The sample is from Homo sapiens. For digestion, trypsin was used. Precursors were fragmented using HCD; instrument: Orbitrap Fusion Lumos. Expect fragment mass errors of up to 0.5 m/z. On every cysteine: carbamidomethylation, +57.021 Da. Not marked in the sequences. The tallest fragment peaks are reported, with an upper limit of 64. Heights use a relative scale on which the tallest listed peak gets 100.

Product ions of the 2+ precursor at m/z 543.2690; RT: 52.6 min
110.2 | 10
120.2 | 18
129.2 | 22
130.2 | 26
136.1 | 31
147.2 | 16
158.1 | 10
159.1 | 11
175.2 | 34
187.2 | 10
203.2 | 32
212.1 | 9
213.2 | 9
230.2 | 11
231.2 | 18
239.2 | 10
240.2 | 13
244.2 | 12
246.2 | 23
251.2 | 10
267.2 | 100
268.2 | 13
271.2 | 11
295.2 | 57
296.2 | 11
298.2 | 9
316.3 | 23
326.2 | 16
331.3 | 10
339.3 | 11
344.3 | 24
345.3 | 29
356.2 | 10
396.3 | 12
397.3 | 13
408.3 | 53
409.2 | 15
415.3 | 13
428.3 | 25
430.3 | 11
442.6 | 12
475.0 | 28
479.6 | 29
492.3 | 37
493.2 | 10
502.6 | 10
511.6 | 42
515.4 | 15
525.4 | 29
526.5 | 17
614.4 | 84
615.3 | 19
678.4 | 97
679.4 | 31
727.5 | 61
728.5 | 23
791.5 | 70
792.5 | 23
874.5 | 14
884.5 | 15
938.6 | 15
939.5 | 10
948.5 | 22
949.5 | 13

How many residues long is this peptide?
A total of 8 residues.

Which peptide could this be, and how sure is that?
M(+15.99)FLWM(+15.99)VAR (0.99)

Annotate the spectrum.
y_1-NH3 158.1
imm. W 159.1
y_1 175.2
y_2 246.2
a_2 267.2
b_2 295.2
y_3 345.3
y_6++ 396.3
b_3 408.3
b_3 isotope 409.2
y_4 492.3
y_4 isotope 493.2
y_5 678.4
y_5 isotope 679.4
y_6 791.5
y_6 isotope 792.5
y_7 938.6
y_7 isotope 939.5

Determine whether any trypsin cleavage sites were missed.
None.

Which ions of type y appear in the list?
y1, y2, y3, y4, y5, y6 and y7.